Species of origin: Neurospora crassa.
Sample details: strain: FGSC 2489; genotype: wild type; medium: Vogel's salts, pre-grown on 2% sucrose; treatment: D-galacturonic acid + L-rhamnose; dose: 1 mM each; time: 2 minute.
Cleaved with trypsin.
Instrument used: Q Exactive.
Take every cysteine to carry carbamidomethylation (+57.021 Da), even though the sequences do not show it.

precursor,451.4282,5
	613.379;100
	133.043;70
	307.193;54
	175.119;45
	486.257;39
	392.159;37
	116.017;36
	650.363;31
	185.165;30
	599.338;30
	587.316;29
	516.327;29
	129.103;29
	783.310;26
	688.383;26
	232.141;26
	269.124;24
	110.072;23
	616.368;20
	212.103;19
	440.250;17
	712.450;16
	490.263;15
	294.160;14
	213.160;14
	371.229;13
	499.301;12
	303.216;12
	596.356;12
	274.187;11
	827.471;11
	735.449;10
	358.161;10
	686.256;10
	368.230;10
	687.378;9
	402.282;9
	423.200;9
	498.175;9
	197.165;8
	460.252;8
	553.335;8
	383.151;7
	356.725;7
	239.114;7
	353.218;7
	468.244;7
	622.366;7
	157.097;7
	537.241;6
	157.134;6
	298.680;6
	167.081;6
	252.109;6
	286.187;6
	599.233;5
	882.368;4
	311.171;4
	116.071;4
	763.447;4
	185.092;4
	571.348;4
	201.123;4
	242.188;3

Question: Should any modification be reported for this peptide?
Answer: No, there is none to report.

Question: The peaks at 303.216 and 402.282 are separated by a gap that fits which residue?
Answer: It works out to 99.066, which fits valine (V) (residue mass 99.068).

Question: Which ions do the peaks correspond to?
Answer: y1 = 175.119 | y2 = 303.216 | y3 = 402.282 | y4 = 516.327 | y5 = 613.379 | y5²⁺ = 307.193 | y6 = 712.450 | y6²⁺ = 356.725 | y7 = 827.471 | b2 = 242.188 | b3 = 371.229 | b4 = 486.257 | b5 = 599.338 | y2-NH3 = 286.187 | y4-NH3 = 499.301 | y5-NH3 = 596.356 | y5-NH3²⁺ = 298.680 | b3-H2O = 353.218 | b4-H2O = 468.244 | a5 = 571.348 | internal PS-CO = 157.097 | internal PS-H2O = 167.081 | internal PS = 185.092 | internal PN = 212.103 | internal TH = 239.114 | internal HN = 252.109 | internal VPN = 311.171 | internal LED = 358.161 | internal HNM = 383.151 | internal PSTH = 423.200 | internal HNMD = 498.175 | internal PSTHN = 537.241 | H immonium = 110.072 | C(cam) immonium = 133.043

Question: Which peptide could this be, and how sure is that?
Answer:
1. KLEDLCPSTHNMDVPNVKR [99%]

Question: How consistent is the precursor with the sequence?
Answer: The theoretical m/z is 451.4281, which gives an error of +0.2 ppm.